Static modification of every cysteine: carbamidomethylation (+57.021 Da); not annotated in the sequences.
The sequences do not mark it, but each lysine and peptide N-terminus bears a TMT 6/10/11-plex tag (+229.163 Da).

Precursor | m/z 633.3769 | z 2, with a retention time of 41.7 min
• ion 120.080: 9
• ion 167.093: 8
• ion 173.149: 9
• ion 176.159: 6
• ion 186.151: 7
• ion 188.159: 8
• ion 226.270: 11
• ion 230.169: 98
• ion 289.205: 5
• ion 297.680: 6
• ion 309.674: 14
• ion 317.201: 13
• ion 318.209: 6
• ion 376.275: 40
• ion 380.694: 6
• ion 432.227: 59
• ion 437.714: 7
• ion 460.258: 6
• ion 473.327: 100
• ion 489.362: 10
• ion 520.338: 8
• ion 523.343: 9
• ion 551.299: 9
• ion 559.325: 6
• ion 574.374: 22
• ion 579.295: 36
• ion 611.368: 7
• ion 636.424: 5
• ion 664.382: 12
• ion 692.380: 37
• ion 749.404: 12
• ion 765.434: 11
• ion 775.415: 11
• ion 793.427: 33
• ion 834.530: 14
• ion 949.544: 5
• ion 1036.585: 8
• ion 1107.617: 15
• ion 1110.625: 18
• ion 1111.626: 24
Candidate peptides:
* SDFLTPK - confident
Molecular formula: C53[13C]8H98N10[15N]2O16; Monoisotopic mass: 1264.7433 Da; Precursor mass error: -3.2 ppm; Explained intensity: 70%; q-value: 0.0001; Protein match: DNA/RNA-binding protein KIN17 (KIN, O60870); Location: 4-10; Neutral mass: 1264.739 Da; Order taken from the database: none
Fragment assignments:
376.275	y1
473.327	y2
574.374	y3
834.530	y5
949.544	y6
317.201	b1
432.227	b2
579.295	b3
692.380	b4
793.427	b5
775.415	b5-H2O
289.205	a1
551.299	a3
664.382	a4
765.434	a5
120.080	imm(F)
230.169	tag ion

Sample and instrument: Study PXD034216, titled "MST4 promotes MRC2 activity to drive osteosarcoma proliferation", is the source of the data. The sample was taken from Homo sapiens. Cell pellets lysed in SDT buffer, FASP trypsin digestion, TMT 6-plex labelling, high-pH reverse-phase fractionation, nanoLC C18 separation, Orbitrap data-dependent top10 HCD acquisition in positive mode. Conditions of this sample: strain: SaOS-2; material: osteosarcoma cells; tmt mix: MST4 overexpression and empty vector control, three replicates each. Proteolysis was carried out with trypsin. The measurements used Orbitrap Fusion as the mass spectrometer and HCD for fragmentation.